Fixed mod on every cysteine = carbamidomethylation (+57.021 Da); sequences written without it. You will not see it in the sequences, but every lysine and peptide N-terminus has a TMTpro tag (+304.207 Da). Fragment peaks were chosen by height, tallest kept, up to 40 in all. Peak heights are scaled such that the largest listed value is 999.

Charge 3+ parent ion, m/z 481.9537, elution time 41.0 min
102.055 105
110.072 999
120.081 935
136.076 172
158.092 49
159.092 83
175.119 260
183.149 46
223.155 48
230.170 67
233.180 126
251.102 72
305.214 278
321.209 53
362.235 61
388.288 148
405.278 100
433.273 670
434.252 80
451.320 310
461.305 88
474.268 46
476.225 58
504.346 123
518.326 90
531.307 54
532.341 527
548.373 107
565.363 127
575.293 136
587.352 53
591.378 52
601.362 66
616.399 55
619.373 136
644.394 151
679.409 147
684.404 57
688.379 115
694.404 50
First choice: QVFAENK
Assignment confidence: firm, 99%
Close rivals: -
Elemental formula: C53[13C]14H108N12[15N]4O18
Precursor mass error: +1.0 ppm
Cleavages seen: 6 of 6
From protein: X-ray repair cross-complementing protein 5 (XRCC5, P13010)
Precursor neutral mass: 1442.839 Da
Residues the ladder does not order: none
Identified fragments: 120.081 -> imm F | 433.273 -> b1 | 532.341 -> b2 | 451.320 -> y1 | 305.214 -> cleaved tag | 679.409 -> b3 | 565.363 -> y2 | 504.346 -> a2 | 102.055 -> imm E | 405.278 -> a1 | 694.404 -> y3

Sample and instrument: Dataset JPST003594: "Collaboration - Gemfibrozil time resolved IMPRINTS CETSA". The analysed material came from Homo sapiens. Recorded for this sample: strain: PC3; fraction: 12. Protease for the digest: trypsin. Data were collected with HCD fragmentation on Q Exactive.